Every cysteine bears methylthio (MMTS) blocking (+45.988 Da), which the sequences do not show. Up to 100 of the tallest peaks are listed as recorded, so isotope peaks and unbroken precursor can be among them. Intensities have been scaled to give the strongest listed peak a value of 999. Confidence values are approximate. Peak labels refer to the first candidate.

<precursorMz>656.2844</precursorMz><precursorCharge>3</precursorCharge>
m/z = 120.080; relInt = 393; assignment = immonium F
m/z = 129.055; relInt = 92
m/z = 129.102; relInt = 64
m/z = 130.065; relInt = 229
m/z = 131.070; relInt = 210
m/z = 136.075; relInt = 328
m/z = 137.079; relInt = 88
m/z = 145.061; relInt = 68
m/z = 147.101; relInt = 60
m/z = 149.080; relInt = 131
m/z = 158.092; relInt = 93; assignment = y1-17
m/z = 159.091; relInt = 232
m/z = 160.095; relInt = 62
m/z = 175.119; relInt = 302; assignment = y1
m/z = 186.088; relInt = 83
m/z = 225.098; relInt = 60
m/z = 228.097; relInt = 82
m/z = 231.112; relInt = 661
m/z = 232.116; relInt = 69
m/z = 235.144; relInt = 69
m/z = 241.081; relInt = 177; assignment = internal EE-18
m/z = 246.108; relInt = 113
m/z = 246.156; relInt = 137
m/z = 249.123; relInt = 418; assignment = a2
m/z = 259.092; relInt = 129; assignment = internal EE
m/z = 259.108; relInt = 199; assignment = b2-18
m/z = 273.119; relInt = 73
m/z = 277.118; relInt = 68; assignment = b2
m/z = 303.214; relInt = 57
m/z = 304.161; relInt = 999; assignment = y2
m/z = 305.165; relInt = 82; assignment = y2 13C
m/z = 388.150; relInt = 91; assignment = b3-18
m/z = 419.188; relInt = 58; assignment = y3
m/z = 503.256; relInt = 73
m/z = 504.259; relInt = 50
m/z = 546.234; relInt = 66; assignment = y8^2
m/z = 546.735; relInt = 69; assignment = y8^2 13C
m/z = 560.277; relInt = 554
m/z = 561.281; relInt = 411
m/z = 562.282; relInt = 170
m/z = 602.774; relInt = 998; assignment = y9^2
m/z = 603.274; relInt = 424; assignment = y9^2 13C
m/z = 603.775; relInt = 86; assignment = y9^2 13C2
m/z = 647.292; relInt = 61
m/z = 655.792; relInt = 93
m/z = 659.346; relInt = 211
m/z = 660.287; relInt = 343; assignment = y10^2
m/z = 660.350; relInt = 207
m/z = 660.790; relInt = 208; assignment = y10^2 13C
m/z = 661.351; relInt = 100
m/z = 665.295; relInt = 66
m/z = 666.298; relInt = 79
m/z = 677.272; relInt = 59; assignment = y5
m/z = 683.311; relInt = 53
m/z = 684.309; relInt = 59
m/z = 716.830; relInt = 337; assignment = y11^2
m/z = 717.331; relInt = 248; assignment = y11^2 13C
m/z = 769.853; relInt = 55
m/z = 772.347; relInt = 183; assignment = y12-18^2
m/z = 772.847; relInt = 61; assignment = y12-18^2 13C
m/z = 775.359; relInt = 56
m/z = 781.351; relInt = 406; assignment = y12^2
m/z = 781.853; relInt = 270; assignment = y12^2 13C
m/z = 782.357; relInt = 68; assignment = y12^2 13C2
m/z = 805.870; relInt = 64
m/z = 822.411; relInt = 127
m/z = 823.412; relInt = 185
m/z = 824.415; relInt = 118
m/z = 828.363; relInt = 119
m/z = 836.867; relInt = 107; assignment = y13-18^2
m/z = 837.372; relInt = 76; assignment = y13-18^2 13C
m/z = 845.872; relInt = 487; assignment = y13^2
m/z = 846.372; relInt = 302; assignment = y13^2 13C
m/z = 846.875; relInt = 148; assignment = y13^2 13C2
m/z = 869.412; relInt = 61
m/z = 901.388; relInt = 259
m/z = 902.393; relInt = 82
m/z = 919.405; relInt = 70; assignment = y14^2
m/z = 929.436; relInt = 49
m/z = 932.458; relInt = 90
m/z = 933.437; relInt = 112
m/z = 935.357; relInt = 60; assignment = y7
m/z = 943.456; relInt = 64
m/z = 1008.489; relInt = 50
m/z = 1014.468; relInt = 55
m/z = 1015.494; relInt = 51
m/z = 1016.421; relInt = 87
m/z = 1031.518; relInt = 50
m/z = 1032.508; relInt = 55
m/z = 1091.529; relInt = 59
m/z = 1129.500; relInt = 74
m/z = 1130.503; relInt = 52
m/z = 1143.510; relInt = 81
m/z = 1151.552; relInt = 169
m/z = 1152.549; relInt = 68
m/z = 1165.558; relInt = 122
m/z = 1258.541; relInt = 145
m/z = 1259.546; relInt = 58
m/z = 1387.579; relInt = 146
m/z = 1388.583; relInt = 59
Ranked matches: {"EFEELDIREEEEDER": 0.99}
PTMs: none
Calculated mass: 1965.8440 Da
Precursor mass error: -6.4 ppm
Intensity explained: 50%
Bonds covered: 12 of 14
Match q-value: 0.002
Protein match: Uncharacterized protein (AXG93_4009s1260, A0A176W413)
Neutral mass: 1965.831 Da
Order not fixed by the main ion series: none
Likely also present: NAHSATTWSGQYVGGAEAR [z=3] - b2 186.088, y2 246.156, y5 503.256, y6 560.277, y7 659.346, b7 683.311, y8 822.411

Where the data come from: The origin of the sample is Marchantia polymorpha. The protease here was trypsin. The measurements used Orbitrap Exploris 480 as the mass spectrometer and HCD for fragmentation.